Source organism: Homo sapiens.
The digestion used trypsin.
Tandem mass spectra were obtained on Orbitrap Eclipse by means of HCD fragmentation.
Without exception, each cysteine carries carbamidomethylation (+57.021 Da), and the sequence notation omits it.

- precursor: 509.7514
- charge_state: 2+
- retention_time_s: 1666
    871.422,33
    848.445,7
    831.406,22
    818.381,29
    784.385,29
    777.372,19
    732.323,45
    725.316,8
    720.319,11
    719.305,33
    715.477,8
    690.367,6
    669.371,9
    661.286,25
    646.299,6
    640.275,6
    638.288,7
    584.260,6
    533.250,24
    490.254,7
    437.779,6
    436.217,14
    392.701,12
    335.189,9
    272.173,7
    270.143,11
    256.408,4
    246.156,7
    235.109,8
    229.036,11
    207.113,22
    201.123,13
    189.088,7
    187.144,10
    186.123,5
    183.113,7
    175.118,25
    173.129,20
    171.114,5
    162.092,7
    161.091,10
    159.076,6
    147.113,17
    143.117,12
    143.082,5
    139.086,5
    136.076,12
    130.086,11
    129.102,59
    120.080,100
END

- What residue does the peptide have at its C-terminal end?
  That is arginine (R).

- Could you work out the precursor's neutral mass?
  Multiplying (m/z − 1.00728) by 2 gives a neutral mass of 1017.488 Da.

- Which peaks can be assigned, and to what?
  175.118 is y1; 533.250 is y4; 818.381 is y7; 201.123 is b2; 183.113 is b2-H2O; 173.129 is a2

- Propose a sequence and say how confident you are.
  VTVGEPCTR
Confidence: 98%
Other candidates: none in contention

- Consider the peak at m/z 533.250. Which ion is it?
  That peak, m/z 533.250, is y4: the last 4 residues (PCTR), charge 1+.

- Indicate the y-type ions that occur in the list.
  y1, y4 and y7.

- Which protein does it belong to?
  Lysine-specific demethylase 4A (KDM4A, O75164), residues 554 to 562.

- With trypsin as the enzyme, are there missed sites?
  The peptide contains none.